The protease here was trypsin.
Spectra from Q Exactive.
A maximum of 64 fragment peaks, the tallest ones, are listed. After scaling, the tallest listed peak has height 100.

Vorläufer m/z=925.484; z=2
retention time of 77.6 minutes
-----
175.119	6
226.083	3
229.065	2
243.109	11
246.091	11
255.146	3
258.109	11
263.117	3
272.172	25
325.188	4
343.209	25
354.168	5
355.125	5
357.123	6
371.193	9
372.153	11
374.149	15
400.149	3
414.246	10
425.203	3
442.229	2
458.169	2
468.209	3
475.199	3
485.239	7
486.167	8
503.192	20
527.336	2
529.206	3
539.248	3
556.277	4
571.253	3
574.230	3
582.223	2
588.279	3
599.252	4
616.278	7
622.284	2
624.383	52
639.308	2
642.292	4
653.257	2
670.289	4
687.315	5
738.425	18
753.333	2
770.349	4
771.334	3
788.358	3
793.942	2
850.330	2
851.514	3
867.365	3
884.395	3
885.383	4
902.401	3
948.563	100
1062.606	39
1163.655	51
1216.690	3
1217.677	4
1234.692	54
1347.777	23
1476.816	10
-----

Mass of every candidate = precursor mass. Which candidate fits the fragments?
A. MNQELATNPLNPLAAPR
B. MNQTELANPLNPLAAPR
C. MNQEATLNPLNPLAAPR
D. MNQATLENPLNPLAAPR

The answer is A. b and y ions that find a matching peak: 21 for A, 16 for B, 18 for C and 15 for D.

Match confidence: 99%
Peak annotations:
* 175.119 = y1
* 229.065 = b2-NH3
* 243.109 = internal NQ
* 246.091 = b2
* 255.146 = y2-NH3
* 258.109 = internal QE
* 272.172 = y2
* 325.188 = internal NPL
* 343.209 = y3
* 357.123 = b3-NH3
* 371.193 = internal QEL
* 372.153 = internal NQE
* 374.149 = b3
* 414.246 = y4
* 442.229 = internal QELA
* 475.199 = a4
* 485.239 = internal NQEL
* 486.167 = b4-NH3
* 503.192 = b4
* 527.336 = y5
* 588.279 = a5
* 599.252 = b5-NH3
* 616.278 = b5
* 624.383 = y6
* 670.289 = b6-NH3
* 687.315 = b6
* 738.425 = y7
* 770.349 = b7-H2O
* 771.334 = b7-NH3
* 788.358 = b7
* 793.942 = y15-H2O^2
* 851.514 = y8
* 884.395 = b8-H2O
* 885.383 = b8-NH3
* 902.401 = b8
* 948.563 = y9
* 1062.606 = y10
* 1163.655 = y11
* 1216.690 = y12-H2O
* 1234.692 = y12
* 1347.777 = y13
* 1476.816 = y14